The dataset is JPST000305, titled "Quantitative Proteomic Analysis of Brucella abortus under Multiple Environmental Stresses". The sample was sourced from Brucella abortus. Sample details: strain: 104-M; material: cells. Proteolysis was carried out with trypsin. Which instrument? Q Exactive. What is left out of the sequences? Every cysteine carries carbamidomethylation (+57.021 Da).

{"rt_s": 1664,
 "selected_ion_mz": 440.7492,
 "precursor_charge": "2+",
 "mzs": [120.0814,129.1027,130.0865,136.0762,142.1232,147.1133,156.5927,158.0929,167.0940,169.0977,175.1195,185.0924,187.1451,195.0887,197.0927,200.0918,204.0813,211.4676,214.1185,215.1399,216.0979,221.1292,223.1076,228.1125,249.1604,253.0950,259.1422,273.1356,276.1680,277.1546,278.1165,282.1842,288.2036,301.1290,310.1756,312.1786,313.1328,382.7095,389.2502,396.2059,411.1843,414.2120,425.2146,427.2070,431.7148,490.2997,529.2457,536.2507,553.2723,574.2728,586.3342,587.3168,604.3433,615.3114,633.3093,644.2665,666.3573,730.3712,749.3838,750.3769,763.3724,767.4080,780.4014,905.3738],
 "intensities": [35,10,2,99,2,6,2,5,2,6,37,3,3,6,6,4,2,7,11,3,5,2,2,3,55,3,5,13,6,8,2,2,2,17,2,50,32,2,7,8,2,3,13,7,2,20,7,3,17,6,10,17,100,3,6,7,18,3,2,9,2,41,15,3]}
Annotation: y5 = 604.3433; Imm-Y = 136.0762; a2 = 249.1604; y6 = 767.4080; y1 = 175.1195; y4 = 490.2997; b5-H2O = 587.3168; y5-H2O = 586.3342; y6-NH3 = 750.3769; b2 = 277.1546; y3 = 389.2502; y2 = 276.1680; y1-NH3 = 158.0929; internal-NT = 216.0979; b2-H2O = 259.1422; internal-TL = 215.1399; internal-TL-CO = 187.1451; internal-YN = 278.1165
Rank 1: LYNTLTR - 99%
Formula: C39H65N11O12; Error: +2.8 ppm; Explained intensity: 55%; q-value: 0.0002; Residues the ladder does not order: none
Probably co-isolated: VNIQSYR (2+), giving b2 = 214.1185; y3 = 425.2146; y4 = 553.2723; y5 = 666.3573; y6 = 780.4014